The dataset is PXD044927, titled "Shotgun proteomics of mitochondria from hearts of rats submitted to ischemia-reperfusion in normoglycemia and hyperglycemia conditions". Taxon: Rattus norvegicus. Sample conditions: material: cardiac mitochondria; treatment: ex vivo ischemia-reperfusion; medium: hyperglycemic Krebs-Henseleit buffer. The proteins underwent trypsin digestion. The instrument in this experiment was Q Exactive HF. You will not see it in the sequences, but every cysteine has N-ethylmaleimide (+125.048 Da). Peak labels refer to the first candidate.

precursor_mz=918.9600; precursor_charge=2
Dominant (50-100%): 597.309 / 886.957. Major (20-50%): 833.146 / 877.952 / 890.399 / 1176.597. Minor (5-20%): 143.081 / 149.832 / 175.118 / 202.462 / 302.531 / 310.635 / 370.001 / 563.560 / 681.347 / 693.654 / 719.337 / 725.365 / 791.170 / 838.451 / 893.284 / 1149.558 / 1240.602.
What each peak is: y1 175.118, y5 597.309, y6 725.365, y7 838.451, y12++ 719.337, b11 1240.602, precursor-CH4SO++ 886.957
Top candidate: GKLTSHM[+15.9949]NNLQPSHTR
Conf.: 90%
Not ruled out: none found
Modifications: oxidation on M7 | Error: -0.3 ppm | Explained intensity: 53% | Backbone bonds with an ion: 5 of 15 | Neutral mass: 1835.905 Da | Residues the ladder does not order: G1-T4, S5-N9, P12-T15